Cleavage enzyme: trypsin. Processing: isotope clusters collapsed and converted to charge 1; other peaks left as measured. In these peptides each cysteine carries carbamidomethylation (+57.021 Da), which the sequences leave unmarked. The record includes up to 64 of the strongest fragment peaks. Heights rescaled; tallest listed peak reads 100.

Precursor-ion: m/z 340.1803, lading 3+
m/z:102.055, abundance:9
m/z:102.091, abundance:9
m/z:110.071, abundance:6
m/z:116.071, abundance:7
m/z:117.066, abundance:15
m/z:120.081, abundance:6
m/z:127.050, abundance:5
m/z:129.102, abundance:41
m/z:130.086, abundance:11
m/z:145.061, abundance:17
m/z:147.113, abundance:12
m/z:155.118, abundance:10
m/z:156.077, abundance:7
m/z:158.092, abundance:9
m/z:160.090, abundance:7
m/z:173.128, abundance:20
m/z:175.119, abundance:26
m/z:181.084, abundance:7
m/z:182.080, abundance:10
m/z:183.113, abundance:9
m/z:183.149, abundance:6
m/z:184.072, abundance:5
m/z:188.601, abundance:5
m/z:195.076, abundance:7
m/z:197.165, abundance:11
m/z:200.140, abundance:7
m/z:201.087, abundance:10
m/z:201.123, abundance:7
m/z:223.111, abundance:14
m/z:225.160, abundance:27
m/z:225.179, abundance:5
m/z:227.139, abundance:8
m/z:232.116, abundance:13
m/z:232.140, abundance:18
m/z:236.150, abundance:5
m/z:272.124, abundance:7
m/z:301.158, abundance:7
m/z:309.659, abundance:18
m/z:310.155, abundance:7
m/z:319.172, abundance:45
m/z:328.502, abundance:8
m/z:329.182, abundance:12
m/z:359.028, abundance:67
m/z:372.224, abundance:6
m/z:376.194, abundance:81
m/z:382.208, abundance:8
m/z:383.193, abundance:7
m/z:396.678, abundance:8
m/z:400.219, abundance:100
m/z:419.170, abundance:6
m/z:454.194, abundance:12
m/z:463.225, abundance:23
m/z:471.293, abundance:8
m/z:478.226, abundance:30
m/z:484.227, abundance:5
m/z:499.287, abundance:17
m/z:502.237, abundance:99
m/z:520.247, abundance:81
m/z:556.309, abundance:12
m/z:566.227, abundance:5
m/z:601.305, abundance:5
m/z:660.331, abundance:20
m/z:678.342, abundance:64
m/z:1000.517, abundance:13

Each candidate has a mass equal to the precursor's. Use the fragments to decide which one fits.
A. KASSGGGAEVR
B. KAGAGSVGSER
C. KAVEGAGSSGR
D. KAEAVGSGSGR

Candidate D.

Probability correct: 0.99
Peak labels: 102.055 (imm. E) | 117.066 (internal GS-CO) | 127.050 (internal GS-H2O) | 145.061 (internal GS) | 158.092 (y(1)-NH3) | 160.090 (y(3) 2+) | 175.119 (y(1)) | 183.113 (b(2)-NH3) | 188.601 (y(4) 2+) | 200.140 (b(2)) | 201.087 (internal AE) | 223.111 (y(5)-H2O 2+) | 232.116 (y(5) 2+) | 232.140 (y(2)) | 272.124 (internal AEA) | 301.158 (y(3)-H2O) | 319.172 (y(3)) | 329.182 (b(3)) | 372.224 (a(4)) | 376.194 (y(4)) | 382.208 (b(4)-H2O) | 383.193 (b(4)-NH3) | 400.219 (b(4)) | 463.225 (y(5)) | 471.293 (a(5)) | 499.287 (b(5)) | 502.237 (y(6)-H2O) | 520.247 (y(6)) | 556.309 (b(6)) | 601.305 (y(7)-H2O)